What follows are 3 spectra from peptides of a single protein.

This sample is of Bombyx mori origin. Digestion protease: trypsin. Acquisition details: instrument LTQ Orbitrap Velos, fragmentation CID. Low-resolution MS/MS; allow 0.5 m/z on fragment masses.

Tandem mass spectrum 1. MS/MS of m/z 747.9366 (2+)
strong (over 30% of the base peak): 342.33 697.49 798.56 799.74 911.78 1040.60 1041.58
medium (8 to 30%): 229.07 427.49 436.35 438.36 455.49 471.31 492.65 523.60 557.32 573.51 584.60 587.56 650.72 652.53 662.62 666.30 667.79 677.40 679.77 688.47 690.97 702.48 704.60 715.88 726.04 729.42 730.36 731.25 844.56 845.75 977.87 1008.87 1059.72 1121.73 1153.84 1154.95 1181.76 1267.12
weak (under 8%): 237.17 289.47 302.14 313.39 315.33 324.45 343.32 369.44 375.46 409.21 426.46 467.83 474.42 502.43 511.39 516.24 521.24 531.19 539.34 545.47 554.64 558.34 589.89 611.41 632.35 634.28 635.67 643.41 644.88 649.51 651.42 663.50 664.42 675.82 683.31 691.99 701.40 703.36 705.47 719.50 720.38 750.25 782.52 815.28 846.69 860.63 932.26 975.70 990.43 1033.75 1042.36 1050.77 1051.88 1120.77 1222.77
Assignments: y3 +LDK (375.46) | y4 +V (474.42) | y5 +L (587.56) | y7 +PN (798.56) | y8 +L (911.78) | y9 +E (1040.60) | y10 +I (1153.84) | y11 +L (1267.12) | y12^2 +N (690.97) | b2 +NN (229.07) | b3 +L (342.33) | b4 +I (455.49) | b5 +E (584.60) | b6 +L (697.49) | b10 (1120.77) | b3-H2O (324.45) | b4-NH3 (438.36) | a4 (427.49) | y7 isotope (799.74) | y9 isotope (1041.58) | y10 isotope (1154.95)
Possible peptides:
  NNLIELPNLVLDK [almost certain, 99%]

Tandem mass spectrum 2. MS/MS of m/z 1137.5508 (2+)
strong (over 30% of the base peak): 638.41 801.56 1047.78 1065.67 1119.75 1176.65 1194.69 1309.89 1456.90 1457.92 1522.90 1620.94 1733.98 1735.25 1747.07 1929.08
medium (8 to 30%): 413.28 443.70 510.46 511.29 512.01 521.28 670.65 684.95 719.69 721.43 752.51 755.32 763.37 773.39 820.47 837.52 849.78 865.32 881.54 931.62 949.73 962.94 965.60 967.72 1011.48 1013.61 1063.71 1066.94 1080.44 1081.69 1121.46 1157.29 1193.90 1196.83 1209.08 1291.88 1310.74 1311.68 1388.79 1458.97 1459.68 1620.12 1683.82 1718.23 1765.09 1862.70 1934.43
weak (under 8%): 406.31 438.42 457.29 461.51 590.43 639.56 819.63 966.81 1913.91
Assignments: y4 (510.46) | y6 +EI (752.51) | y9 +PTD (1065.67) | y10 +E (1194.69) | y11 +D (1309.89) | y12 +F (1456.90) | y14 +NY (1733.98) | y15^2 +Q (931.62) | b4 (413.28) | b8 (965.60) | b13 (1522.90) | b15 +EI (1765.09) | b6-NH3 (638.41) | b7-NH3 (801.56) | b9-NH3 (1063.71) | b6-NH3 isotope (639.56) | y11 isotope (1310.74)
Possible peptides:
  LDLAQNYFDEPTDEIYLSK [almost certain, 99%]

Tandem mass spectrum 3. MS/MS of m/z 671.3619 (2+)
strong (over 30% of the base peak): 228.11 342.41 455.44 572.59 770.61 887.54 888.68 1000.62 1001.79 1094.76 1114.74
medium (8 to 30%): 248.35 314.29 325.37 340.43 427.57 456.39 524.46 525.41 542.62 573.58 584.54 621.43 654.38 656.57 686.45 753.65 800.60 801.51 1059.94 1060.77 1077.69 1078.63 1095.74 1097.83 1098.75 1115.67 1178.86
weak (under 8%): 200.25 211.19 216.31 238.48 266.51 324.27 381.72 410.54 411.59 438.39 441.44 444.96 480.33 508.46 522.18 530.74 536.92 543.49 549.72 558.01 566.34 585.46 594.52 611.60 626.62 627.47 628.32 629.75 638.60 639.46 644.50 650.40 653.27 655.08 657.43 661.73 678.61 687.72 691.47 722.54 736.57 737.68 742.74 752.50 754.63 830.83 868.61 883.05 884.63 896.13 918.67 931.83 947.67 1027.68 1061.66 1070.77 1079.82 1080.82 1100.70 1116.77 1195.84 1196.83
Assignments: y2 +TK (248.35) | y5 +PNI (572.59) | y6 +N (686.45) | y7 +N (800.60) | y8 +S (887.54) | y9 +L (1000.62) | y10 +N (1114.74) | b2 +NL (228.11) | b3 +N (342.41) | b4 +L (455.44) | b5 +S (542.62) | b6 +N (656.57) | b7 +N (770.61) | b10 +PNI (1094.76) | b11 +T (1195.84) | y10-NH3 (1097.83) | b2-NH3 (211.19) | b3-H2O (324.27) | b3-NH3 (325.37) | b4-NH3 (438.39) | b5-H2O (524.46) | b6-H2O (638.60) | b6-NH3 (639.46) | b7-H2O (752.50) | b7-NH3 (753.65) | b10-NH3 (1077.69) | b11-NH3 (1178.86) | a2 (200.25) | a3 (314.29) | a4 (427.57) | b4 isotope (456.39) | b5 isotope (543.49) | y5 isotope (573.58) | b6 isotope (657.43) | b7-NH3 isotope (754.63) | y7 isotope (801.51) | y8 isotope (888.68) | b10-NH3 isotope (1078.63) | b10 isotope (1095.74) | y10-NH3 isotope (1098.75) | y10 isotope (1115.67) | b11 isotope (1196.83)
Possible peptides:
  NLNLSNNPNITK [almost certain, 99%]

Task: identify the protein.
Uncharacterized protein (A0A8R1WJ66).

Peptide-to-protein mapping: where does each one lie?
NLNLSNNPNITK (122-133), NNLIELPNLVLDK (189-201), LDLAQNYFDEPTDEIYLSK (319-337).

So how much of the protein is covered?
9% of the protein: 44 of 469 residues.